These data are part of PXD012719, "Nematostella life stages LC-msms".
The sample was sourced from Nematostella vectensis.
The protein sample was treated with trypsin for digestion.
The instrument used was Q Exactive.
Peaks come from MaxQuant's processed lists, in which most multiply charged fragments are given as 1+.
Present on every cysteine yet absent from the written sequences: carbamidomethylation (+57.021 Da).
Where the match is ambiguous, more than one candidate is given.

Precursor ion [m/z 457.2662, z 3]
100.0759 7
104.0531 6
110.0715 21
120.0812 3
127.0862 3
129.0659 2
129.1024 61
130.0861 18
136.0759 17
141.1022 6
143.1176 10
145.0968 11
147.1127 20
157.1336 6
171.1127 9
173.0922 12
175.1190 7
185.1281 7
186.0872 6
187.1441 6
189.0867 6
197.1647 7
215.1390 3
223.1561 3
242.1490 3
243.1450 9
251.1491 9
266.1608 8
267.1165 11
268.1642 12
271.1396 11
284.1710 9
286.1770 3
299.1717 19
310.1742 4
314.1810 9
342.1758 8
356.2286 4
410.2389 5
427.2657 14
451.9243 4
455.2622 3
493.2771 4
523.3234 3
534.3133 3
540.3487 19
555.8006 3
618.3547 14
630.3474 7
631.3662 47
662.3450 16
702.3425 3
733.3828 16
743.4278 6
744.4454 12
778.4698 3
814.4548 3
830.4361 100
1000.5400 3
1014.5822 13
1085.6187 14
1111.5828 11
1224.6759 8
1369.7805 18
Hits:
#1 KLQGLPAMRPMK: confident
Molecular formula: C60H108N18O14S2
Theoretical neutral mass: 1368.7734 Da
Error: +2.5 ppm
Matched intensity: 47%
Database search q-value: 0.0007
Protein match: Large ribosomal subunit protein eL34 (NEMVEDRAFT_v1g237122, A7SCX9)
Organism: Nematostella vectensis
Precursor neutral mass: 1368.777 Da
Interpreted peaks:
M immonium 104.0531
y1-18 129.1024
y1-17 130.0861
y1 147.1127
internal GLP 268.1642
internal LQG 299.1717
b4-17 410.2389
b4 427.2657
b5-17 523.3234
b5 540.3487
y5 662.3450
y6 733.3828
y7 830.4361
y9 1000.5400
y10-17 1111.5828
p 1369.7805